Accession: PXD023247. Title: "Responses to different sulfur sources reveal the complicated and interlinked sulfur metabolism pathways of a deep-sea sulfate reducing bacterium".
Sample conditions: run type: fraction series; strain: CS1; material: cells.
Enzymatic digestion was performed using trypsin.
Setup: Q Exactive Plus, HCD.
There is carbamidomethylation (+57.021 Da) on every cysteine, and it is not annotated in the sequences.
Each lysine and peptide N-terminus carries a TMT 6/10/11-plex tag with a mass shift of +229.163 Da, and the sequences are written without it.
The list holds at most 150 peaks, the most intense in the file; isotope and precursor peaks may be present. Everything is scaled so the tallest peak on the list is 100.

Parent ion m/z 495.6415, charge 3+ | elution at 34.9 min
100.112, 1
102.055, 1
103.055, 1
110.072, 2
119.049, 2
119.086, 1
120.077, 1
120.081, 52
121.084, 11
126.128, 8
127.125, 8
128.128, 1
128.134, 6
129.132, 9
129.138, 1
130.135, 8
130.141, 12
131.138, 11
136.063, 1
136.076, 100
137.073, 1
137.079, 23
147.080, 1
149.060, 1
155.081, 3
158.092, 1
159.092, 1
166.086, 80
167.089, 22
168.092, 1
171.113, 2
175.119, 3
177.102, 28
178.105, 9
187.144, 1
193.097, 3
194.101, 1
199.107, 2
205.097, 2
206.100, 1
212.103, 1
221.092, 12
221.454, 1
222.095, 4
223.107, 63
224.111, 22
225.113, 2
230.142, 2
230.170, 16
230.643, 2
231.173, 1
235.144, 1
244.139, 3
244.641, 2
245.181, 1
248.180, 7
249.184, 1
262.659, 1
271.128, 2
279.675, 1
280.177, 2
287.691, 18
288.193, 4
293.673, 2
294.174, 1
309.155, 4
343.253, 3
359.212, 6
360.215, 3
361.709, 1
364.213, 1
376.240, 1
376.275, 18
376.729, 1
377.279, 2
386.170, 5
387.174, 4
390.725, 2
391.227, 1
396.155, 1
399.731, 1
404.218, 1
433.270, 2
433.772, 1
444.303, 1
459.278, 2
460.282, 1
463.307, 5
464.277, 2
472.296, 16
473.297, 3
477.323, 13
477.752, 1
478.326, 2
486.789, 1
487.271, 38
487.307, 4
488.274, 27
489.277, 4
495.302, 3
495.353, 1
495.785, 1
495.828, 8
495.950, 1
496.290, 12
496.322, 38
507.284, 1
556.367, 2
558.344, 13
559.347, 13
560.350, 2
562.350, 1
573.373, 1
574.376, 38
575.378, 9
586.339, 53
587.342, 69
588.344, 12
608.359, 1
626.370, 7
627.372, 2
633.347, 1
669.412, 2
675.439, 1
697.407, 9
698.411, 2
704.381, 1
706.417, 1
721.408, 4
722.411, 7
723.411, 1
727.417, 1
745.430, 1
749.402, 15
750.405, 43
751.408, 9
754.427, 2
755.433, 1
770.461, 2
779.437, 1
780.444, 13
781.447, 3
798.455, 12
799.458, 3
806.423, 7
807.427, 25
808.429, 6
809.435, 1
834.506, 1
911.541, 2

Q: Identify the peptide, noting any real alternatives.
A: LEPGATLPTK
Confidence: firm

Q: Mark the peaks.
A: 574.376 = y3+, 376.275 = y1+, 287.691 = y3++, 472.296 = b2+, 230.170 = tag ion, 780.444 = b6-H2O+, 477.323 = y2+, 798.455 = b6+, 130.141 = reporter, 131.138 = reporter, 575.378 = y3+ isotope, 697.407 = b5+, 129.132 = reporter, 130.135 = reporter, 126.128 = reporter, 127.125 = reporter, 626.370 = b4+, 128.134 = reporter, 288.193 = y3++ isotope, 781.447 = b6-H2O+ isotope, 799.458 = b6+ isotope, 343.253 = b1+, 473.297 = b2+ isotope, 478.326 = y2+ isotope, 698.411 = b5+ isotope, 377.279 = y1+ isotope, 556.367 = y3-H2O+, 627.372 = b4+ isotope, 911.541 = b7+, 770.461 = a6+, 669.412 = a5+, 444.303 = a2+, 231.173 = tag ion isotope, 608.359 = b4-H2O+, 129.138 = reporter, 128.128 = reporter, 102.055 = E immonium

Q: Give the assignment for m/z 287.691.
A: At m/z 287.691 the ion is y3++, which denotes the last 3 residues (PTK), charge 2+.

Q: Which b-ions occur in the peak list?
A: b1, b2, b4, b5, b6 and b7.